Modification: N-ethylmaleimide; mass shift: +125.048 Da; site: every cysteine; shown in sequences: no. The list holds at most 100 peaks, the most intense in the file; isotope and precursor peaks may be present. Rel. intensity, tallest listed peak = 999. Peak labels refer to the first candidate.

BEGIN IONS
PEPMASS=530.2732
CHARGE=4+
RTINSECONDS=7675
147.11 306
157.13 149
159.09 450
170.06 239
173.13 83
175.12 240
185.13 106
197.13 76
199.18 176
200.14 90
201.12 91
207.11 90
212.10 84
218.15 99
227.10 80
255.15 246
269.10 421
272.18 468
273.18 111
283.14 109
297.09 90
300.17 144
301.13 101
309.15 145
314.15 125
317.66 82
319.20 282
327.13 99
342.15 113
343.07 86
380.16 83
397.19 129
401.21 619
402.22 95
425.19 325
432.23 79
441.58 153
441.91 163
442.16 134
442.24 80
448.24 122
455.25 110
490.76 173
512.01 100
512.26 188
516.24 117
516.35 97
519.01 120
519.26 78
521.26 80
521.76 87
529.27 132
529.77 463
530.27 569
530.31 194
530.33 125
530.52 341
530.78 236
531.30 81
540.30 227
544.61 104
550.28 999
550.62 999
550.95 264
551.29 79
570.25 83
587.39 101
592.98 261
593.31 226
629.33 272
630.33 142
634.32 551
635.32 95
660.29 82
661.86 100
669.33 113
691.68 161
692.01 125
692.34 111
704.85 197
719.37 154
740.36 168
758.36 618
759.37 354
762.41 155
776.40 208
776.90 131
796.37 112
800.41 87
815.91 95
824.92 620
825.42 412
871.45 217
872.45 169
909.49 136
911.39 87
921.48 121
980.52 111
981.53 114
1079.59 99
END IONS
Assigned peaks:
- 147.11: y1
- 218.15: y2
- 319.20: y3
- 448.24: y4
- 634.32: y5
- 317.66: y5^2+
- 762.41: y6
- 909.49: y7
- 455.25: y7^2+
- 980.52: y8
- 490.76: y8^2+
- 1079.59: y9
- 540.30: y9^2+
- 661.86: y11^2+
- 441.58: y11^3+
- 719.37: y12^2+
- 776.40: y13^2+
- 824.92: y14^2+
- 550.28: y14^3+
- 592.98: y15^3+
- 342.15: b2
- 796.37: b6
- 911.39: b7
- 201.12: y2-17
- 309.15: y5-17^2+
- 815.91: y14-18^2+
- 314.15: a2
- 530.27: parent^4+
- 327.13: internal PND
- 442.16: internal PNDD
- 570.25: internal PNDDK
- 159.09: imm W
- 441.91: y11^3+ M+1
- 442.24: y11^3+ M+2
- 530.52: parent^4+ M+1
- 530.78: parent^4+ M+2
- 550.62: y14^3+ M+1
- 550.95: y14^3+ M+2
- 551.29: y14^3+ M+3
- 593.31: y15^3+ M+1
- 635.32: y5 M+1
- 776.90: y13^2+ M+1
- 825.42: y14^2+ M+1
- 981.53: y8 M+1
Possible identities:
#1 CIKPNDDKVAFKWETAK: 0.99
Formula: C96H148N24O28S | Calculated monoisotopic mass: 2117.0616 Da | Precursor mass error: +1.0 ppm | Share of listed intensity explained: 52% | Backbone bonds with an ion: 15 of 16 | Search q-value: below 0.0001 | Precursor neutral mass: 2117.064 Da | Order taken from the database: C1-I2
Probable co-eluting peptide: WLELDPER, charge 2, m/z 529.27; its peaks: y1 175.12, b2 300.17, y3 401.21, y4 516.24, y5 629.33, y6 758.36, y7 871.45

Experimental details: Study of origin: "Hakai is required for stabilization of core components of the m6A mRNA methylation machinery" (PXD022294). Material from Drosophila melanogaster was analysed. Experimental condition: strain: S2R+; material: cells; genotype: control knockdown (lacZ dsRNA). Cleavage enzyme: trypsin. These are HCD spectra acquired on Q Exactive Plus.